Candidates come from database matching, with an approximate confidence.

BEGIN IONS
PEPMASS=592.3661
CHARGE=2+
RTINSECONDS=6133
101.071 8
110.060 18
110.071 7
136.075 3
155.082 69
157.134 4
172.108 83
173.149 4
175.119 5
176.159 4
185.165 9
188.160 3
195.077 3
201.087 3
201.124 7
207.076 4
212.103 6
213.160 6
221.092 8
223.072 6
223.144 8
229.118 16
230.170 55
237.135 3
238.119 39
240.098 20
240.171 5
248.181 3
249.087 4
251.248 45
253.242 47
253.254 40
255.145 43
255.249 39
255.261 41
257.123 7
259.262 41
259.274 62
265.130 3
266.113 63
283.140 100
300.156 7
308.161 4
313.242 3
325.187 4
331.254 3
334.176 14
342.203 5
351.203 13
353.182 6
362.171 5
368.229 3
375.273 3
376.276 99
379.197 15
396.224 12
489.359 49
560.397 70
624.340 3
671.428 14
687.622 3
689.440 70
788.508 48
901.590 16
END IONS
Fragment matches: 230.170 -> intact tag, 308.161 -> b3-NH3, 325.187 -> b3, 376.276 -> y1, 560.397 -> y3, 624.340 -> b6, 671.428 -> y4-H2O, 689.440 -> y4
Ranked matches:
- NLPGLEIAK(tmt) (prob. 0.90)
PTMs: a TMT 6/10/11-plex tag on K9 | Explained intensity: 23% | Backbone bonds with an ion: 4 of 8 | Source protein: C-type lectin domain-containing protein (MGAL_10B036601, A0A8B6CIV9) | Protein's organism: Mytilus galloprovincialis | Observed mass: 1182.718 Da | Residues whose order the peaks leave open: N1-P3, G4-L5, I7-A8

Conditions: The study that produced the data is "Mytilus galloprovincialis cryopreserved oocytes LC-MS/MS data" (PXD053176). The sample material stems from Mytilus galloprovincialis. Sample details: material: oocytes; multiplexed conditions: seawater control, DMSO 1.5 M, ethylene glycol 1.5 M, each cryoprotectant with flash freezing or monitored slow freezing; fraction: 3. Digestion enzyme: trypsin. Spectrometer: LTQ Orbitrap Elite.